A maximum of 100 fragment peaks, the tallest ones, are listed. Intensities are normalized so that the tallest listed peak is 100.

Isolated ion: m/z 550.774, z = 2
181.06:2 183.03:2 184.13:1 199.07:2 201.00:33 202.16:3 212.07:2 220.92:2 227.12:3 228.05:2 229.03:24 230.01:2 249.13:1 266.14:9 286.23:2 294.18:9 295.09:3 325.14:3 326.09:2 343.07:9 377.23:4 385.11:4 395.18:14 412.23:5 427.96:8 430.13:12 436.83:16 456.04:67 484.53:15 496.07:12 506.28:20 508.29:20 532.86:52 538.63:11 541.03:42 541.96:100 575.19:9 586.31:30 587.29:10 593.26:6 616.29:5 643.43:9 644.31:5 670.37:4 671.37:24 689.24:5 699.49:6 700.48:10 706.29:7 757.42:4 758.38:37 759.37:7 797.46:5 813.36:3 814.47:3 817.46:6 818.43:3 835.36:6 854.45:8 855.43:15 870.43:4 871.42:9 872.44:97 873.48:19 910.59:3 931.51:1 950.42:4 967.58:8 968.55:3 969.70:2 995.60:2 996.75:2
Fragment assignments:
y2+ +DK(+4): 266.14
y3+ +E: 395.18
y4+ +L: 508.29
y5+ +Y: 671.37
y6+ +S: 758.38
y7+ +N: 872.44
y7++: 436.83
b2+ +DL: 229.03
b3+ +N: 343.07
b4+ +S: 430.13
b5+ +Y: 593.26
b6+ +L: 706.29
b7+ +E: 835.36
b8+ +D: 950.42
y3-H2O+: 377.23
y7-H2O+: 854.45
y7-NH3+: 855.43
b3-H2O+: 325.14
b4-H2O+: 412.23
b5-H2O+: 575.19
b6-NH3+: 689.24
b7-H2O+: 817.46
a2+: 201.00
precursor-H2O++: 541.96
y6+ isotope: 759.37
y7+ isotope: 873.48
Best hit: DLNSYLEDK(+4) [confident, 99%]
Elemental formula: C47H69[2H]4N11O19; Matched intensity: 56%; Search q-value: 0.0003; Protein match: Eukaryotic translation elongation factor 1 epsilon-1 (EEF1E1, O43324); Species: Homo sapiens; Precursor neutral mass: 1099.533 Da

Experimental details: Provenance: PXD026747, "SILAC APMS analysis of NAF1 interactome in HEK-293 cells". Organism: Homo sapiens. The sample: strain: Flp-In T-REx 293; material: cells; time: 3 h induction. Digested with trypsin. Analysis was carried out on LTQ Orbitrap Elite. The fragment scans are low resolution (about ±0.5 m/z).